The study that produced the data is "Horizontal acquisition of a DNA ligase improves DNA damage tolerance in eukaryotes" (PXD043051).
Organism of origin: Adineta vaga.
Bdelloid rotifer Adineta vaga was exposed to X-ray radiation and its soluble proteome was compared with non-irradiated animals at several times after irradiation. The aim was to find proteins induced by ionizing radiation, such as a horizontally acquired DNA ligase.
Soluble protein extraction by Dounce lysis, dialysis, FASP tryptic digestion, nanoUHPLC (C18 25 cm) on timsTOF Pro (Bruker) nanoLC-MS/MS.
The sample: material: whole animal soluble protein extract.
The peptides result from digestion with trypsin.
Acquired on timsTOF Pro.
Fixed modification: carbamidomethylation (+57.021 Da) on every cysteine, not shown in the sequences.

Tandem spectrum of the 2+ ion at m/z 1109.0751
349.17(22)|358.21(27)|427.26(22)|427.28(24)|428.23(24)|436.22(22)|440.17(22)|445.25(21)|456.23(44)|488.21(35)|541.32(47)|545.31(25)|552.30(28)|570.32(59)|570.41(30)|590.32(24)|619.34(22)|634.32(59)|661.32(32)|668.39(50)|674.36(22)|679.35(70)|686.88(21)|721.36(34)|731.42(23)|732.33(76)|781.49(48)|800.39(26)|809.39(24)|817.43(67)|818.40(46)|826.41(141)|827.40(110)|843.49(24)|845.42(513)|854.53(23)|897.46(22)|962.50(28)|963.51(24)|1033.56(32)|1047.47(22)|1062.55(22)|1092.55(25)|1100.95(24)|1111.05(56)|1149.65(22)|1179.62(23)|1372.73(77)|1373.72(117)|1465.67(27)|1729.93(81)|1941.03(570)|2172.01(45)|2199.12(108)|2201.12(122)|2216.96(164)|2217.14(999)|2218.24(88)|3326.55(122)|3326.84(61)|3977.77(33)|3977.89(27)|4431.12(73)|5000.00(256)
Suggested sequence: FEPNPFIPELALQMSNLTR, probability 90%
Modifications: none; Chemical formula: C101H157N25O29S; Monoisotopic mass: 2216.1300 Da; Error: +2.6 ppm; Matched intensity: 54%; Backbone bonds with an ion: 8 of 18; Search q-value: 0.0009; Residues whose order the peaks leave open: F1-E2, P3-N4, P5-F6, P8-L10, L12-Q13, S15-R19
Explained peaks: int. PFI 358.21, b4+ 488.21, y5+ 590.32, y6+ 721.36, b6+ 732.33, a7+ 817.43, b7-H2O+ 827.40, b7+ 845.42, y8+ 962.50, y9+ 1033.56, y12+ 1372.73, y12+ isotope 1373.72, y15+ 1729.93, y17+ 1941.03, prec+ 2217.14